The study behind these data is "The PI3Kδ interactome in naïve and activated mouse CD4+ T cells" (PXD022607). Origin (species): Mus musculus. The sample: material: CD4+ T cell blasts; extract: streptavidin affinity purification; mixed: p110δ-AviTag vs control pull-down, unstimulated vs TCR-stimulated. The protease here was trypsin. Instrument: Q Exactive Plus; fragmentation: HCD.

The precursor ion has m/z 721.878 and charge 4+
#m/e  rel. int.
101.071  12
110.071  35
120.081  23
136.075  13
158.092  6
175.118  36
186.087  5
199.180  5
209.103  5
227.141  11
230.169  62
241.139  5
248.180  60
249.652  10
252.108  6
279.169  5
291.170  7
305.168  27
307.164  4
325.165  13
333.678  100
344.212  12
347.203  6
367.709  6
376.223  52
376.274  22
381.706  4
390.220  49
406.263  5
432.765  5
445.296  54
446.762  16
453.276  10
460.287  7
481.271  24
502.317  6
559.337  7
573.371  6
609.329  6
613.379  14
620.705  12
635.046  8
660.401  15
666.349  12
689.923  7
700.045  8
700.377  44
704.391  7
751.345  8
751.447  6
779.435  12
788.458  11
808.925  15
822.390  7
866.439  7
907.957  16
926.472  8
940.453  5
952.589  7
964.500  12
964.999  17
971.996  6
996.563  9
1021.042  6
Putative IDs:
1. [+229.1629]-NHQGLLLM[+15.9949]DTTFRDAHQSLLATR with an M+1 precursor	fairly confident
Mods: a TMT 6/10/11-plex tag on the N-terminus and oxidation on M8 | Monoisotopic mass: 2882.5024 Da | Explained intensity: 52% | Bond coverage: 14 of 22 | Residues whose order the peaks leave open: L7-M8, D9-D14, A15-H16, A21-T22
Interpreted peaks: 333.678 is b4++, 230.169 is intact tag, 390.220 is b5++, 175.118 is y1, 110.071 is imm. H, 305.168 is b3++, 481.271 is b2, 120.081 is imm. F, 446.762 is b6++, 660.401 is y6, 325.165 is b4-NH3++, 344.212 is b1, 666.349 is b4, 779.435 is b5, 101.071 is imm. Q, 788.458 is y7, 453.276 is a2, 996.563 is y9, 866.439 is y15++, 460.287 is y4, 158.092 is y1-NH3, 347.203 is y3, 609.329 is b3, 573.371 is y5, 209.103 is int. AH, 241.139 is b2++, 186.087 is int. QG, 381.706 is b5-NH3++